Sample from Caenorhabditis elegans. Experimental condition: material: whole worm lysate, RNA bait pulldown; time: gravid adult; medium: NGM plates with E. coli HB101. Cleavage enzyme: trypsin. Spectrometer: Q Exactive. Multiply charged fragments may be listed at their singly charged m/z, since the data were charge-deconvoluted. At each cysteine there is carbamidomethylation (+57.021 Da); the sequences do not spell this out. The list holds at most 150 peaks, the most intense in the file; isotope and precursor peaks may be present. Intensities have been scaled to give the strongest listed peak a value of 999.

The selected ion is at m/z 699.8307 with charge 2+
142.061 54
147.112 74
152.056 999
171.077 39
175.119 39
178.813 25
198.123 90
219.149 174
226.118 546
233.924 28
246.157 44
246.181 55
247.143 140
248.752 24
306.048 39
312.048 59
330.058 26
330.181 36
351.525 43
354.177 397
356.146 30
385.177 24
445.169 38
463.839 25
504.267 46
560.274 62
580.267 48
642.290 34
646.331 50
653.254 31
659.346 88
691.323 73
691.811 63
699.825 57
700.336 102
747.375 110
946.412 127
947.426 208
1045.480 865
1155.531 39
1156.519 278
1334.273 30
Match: PQQPEEWEEVK [firm, 99%]
Molecular formula: C62H91N15O22
Calculated monoisotopic mass: 1397.6463 Da
Mass error: +0.4 ppm
Intensity explained: 48%
Backbone bonds with an ion: 6 of 10
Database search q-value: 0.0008
Organism: Caenorhabditis elegans
Measured neutral mass: 1397.647 Da
Order not shown by the fragments: P1-Q2, P4-E5, E6-W7
Labelled peaks:
1045.480,y8
226.118,b2
354.177,b3
1156.519,y9-NH3
198.123,a2
147.112,y1
699.825,p 2+
246.181,y2
580.267,b5
504.267,y4
1155.531,y9-H2O
445.169,internal EEW
356.146,internal PEE